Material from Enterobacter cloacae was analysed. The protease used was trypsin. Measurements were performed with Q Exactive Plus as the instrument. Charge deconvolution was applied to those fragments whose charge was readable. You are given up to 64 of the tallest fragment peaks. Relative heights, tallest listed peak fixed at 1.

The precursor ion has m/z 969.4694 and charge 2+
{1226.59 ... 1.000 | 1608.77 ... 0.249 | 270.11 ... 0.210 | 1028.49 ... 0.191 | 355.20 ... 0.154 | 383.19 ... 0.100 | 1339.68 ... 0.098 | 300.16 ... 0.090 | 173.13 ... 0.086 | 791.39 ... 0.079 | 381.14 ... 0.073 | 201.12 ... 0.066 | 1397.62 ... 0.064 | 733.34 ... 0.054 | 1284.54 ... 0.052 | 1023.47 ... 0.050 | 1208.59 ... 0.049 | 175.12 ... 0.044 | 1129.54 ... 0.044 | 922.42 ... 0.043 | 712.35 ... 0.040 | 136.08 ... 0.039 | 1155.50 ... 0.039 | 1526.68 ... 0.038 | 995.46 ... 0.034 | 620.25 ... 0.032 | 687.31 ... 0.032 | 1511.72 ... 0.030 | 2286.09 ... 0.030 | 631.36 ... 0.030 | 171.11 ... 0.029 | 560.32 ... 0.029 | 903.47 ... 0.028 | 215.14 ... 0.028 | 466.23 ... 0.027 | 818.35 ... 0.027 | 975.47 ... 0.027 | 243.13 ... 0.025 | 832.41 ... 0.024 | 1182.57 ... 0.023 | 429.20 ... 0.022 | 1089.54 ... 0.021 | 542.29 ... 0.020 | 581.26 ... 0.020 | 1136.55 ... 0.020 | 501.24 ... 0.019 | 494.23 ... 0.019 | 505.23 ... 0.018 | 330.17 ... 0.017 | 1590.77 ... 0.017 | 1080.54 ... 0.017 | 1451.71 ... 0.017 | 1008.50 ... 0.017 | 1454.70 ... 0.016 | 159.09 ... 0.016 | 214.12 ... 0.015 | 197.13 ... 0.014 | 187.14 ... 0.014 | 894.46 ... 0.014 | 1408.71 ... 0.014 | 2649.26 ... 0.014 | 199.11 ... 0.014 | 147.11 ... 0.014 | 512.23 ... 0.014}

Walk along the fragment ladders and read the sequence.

The precursor at m/z 969.4694, charge 2+, has a neutral mass of 1936.924 Da.

We read the y series from the C-terminus, starting from water plus a proton (19.018):
y1 175.12: +156.10 = R
y3 501.24: +326.12 = a mass that would fit Y + Y
y ion 687.31: +186.07 = maybe W, or A + D, or E + G; order not shown
y ion 818.35: +131.04 = M
y ion 1028.49: +210.14 = maybe L/I + P; order not shown
y ion 1129.54: +101.05 = T
y ion 1226.59: +97.05 = P
y ion 1339.68: +113.09 = L/I
y ion 1454.70: +115.02 = D
y ion 1511.72: +57.02 = G
y ion 1608.77: +97.05 = P
Difference between MH+ and the last y ion: 329.16 = residues not identified by this step

b ladder from the N-terminus, baseline proton = 1.007:
b2 201.12: +200.11 = maybe L/I + S, or T + V; order not shown
b3 330.17: +129.05 = E
b ion 712.35: +382.18 = residues not identified by this step

So far the sequence reads [200.11]EPGDLPT[210.14]M[186.07][326.12]R, with masses in place of the unread parts. Any L could be I.

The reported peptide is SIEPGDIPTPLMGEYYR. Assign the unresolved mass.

SI weighs 200.116, for the gap of 200.11.
PL weighs 210.137, for the gap of 210.14.
GE weighs 186.064, for the gap of 186.07.
YY weighs 326.127, for the gap of 326.12.
The peptide's calculated mass is 1936.924 Da.

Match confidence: 0.99
Peak identities:
mz,ion
136.08,imm(Y)
171.11,int. PT-CO
173.13,a2
175.12,y1
199.11,int. PT
201.12,b2
215.14,int. IE-CO
243.13,int. IE
270.11,int. PGD
330.17,b3
383.19,int. PGDI
466.23,b5-H2O
501.24,y3
581.26,b6-H2O
687.31,y5
712.35,b7
791.39,b8-H2O
818.35,y6
1028.49,y8
1129.54,y9
1208.59,y10-H2O
1226.59,y10
1339.68,y11
1454.70,y12
1511.72,y13
1590.77,y14-H2O
1608.77,y14